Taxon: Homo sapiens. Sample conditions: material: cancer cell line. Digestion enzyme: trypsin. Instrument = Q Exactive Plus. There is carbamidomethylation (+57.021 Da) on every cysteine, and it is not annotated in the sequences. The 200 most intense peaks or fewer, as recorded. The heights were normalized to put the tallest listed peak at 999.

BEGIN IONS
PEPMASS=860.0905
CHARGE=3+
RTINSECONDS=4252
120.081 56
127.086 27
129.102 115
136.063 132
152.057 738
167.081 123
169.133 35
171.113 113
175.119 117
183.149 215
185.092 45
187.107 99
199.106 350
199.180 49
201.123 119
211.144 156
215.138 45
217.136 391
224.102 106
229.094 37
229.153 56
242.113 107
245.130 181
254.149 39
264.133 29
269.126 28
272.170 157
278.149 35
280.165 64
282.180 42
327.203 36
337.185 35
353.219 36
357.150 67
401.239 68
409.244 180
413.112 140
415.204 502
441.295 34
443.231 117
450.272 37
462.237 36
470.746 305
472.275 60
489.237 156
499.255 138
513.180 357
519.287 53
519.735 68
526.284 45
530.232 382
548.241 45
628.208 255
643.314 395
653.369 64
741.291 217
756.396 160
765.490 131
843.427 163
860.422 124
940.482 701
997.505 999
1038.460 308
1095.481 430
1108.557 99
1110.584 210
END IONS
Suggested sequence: MLPTPIGTNSGTSLLGPSLLDGNS[Phospho]R (0.99)
PTMs: phosphorylation on S24; Chemical formula: C106H181N30O40PS; Error: -0.5 ppm; Intensity explained: 74%; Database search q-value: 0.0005; Source protein: Protein cramped-like (CRAMP1, Q96RY5); Position in protein: 1178-1202; Residues whose order the peaks leave open: M1-L2, P3-T4, P5-I6, G7-L15, P17-L19, G22-S24
Ion assignments: 175.119: y1, 513.180: y4, 628.208: y5, 741.291: y6, 1038.460: y9, 519.735: y9(2+), 1095.481: y10, 548.241: y10(2+), 245.130: b2, 443.231: b4, 653.369: b6, 415.204: y4-H3PO4, 530.232: y5-H3PO4, 643.314: y6-H3PO4, 756.396: y7-H3PO4, 843.427: y8-H3PO4, 940.482: y9-H3PO4, 470.746: y9-H3PO4(2+), 997.505: y10-H3PO4, 499.255: y10-H3PO4(2+), 1110.584: y11-H3PO4, 217.136: a2, 167.081: PS-H2O internal, 171.113: IG internal, 183.149: LP-CO internal, 185.092: PS internal, 199.106: PT internal, 201.123: SL internal, 211.144: LP internal, 224.102: GPS-H2O internal, 242.113: GPS internal, 409.244: LPTP internal, 526.284: PSLLD internal